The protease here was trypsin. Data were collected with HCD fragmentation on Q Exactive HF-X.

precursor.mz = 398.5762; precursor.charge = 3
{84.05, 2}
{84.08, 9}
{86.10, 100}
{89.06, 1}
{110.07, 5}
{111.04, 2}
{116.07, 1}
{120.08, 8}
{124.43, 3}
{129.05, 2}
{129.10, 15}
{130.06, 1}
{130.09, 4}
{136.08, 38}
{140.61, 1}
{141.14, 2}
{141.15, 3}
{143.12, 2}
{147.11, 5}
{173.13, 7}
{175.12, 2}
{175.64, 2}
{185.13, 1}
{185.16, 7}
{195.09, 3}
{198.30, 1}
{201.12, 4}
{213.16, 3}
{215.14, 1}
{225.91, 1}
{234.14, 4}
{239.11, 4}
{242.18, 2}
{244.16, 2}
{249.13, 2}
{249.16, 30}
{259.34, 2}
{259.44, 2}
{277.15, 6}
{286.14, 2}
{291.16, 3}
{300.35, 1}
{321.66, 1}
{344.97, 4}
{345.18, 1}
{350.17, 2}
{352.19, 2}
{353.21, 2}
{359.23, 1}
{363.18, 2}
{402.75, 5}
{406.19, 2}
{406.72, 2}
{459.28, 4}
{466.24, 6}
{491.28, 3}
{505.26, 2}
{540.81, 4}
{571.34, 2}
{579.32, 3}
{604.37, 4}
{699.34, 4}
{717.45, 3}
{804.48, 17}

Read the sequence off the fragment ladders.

Taking the precursor at m/z 398.5762 with its charge of 3+, we get a neutral mass of 1192.707 Da.

y series read C-terminus first; origin at water plus a proton (19.018):
y1 147.11: +128.09 = K
y2 234.14: +87.03 = S
y3 363.18: +129.04 = E
y4 491.28: +128.10 = K
y5 604.37: +113.09 = L/I
y6 717.45: +113.08 = L/I
y7 804.48: +87.03 = S
Spacing between the final y ion and MH+: 389.23 = an open gap

From these steps alone: [389.23]SLLKESK. L is written for L/I.

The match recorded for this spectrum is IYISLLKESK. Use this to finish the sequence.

Gap 389.23 -> IYI (389.231)
Whole peptide: calculated 1192.707 Da, measured 1192.707.

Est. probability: 0.99
Annotation:
y1 +K	147.11
y2 +S	234.14
y3 +E	363.18
y4 +K	491.28
y5 +L	604.37
y6 +L	717.45
y6^2	359.23
y7 +S	804.48
y7^2	402.75
y8^2 +I	459.28
y9^2 +Y	540.81
b2 +IY	277.15
y1-H2O	129.10
y1-NH3	130.09
y3-H2O	345.18
a2	249.16
int. IS-CO	173.13
int. IS	201.12
int. LK	242.18
immonium E-H2O	84.05
immonium K-NH3	84.08
immonium L/I	86.10
immonium Y	136.08